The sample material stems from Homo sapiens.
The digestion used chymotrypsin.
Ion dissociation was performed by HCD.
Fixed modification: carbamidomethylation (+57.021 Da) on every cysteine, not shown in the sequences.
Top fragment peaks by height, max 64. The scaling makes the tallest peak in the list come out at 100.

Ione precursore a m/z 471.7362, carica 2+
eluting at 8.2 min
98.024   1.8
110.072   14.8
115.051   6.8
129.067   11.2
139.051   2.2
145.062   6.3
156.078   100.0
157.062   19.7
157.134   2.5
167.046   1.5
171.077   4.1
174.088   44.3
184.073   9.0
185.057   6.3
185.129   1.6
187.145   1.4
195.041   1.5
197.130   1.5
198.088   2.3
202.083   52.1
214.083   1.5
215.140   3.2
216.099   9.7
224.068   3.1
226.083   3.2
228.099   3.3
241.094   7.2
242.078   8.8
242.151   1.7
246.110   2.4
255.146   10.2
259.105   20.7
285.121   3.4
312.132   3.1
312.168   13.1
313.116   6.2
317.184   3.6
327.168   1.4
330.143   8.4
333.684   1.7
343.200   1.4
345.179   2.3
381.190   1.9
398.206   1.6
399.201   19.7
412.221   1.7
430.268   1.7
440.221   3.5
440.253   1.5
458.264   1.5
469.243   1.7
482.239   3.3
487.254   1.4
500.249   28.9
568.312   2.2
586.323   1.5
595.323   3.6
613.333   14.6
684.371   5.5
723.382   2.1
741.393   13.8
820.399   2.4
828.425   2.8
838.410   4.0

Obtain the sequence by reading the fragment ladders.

The neutral mass of the precursor (m/z 471.7362, 2+) is 941.458 Da.

y series read C-terminus first; origin at water plus a proton (19.018):
y1 156.078: +137.060 = H
y2 255.146: +99.068 = V
y3 312.168: +57.022 = G
y4 399.201: +87.033 = S
y5 500.249: +101.048 = T
y6 613.333: +113.084 = L/I
y7 684.371: +71.038 = A
y8 741.393: +57.022 = G
y9 828.425: +87.032 = S
End of the y ladder to MH+: 114.04 = N

In the b series, reading runs from the N-terminus and begins at a proton (1.007):
b2 202.083: +201.076 = possibly N + S
b3 259.105: +57.022 = G
b4 330.143: +71.038 = A

It matches NSGALTSGVH, which is 941.457 Da by calculation. The ladders do not distinguish L from I.

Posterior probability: 99%
Ions assigned:
156.078	y1
255.146	y2
312.168	y3
399.201	y4
500.249	y5
613.333	y6
684.371	y7
741.393	y8
828.425	y9
202.083	b2
259.105	b3
330.143	b4
381.190	y4-H2O
482.239	y5-H2O
595.323	y6-H2O
333.684	y7-H2O++
723.382	y8-H2O
184.073	b2-H2O
185.057	b2-NH3
241.094	b3-H2O
242.078	b3-NH3
312.132	b4-H2O
313.116	b4-NH3
174.088	a2
129.067	internal-GA
145.062	internal-SG
157.134	internal-AL-CO
185.129	internal-AL
187.145	internal-LT-CO
197.130	internal-LT-H2O
198.088	internal-SGA-H2O
215.140	internal-LT
216.099	internal-SGA
228.099	internal-TSG-H2O
242.151	internal-GAL
246.110	internal-TSG
343.200	internal-GALT
345.179	internal-TSGV
110.072	immonium H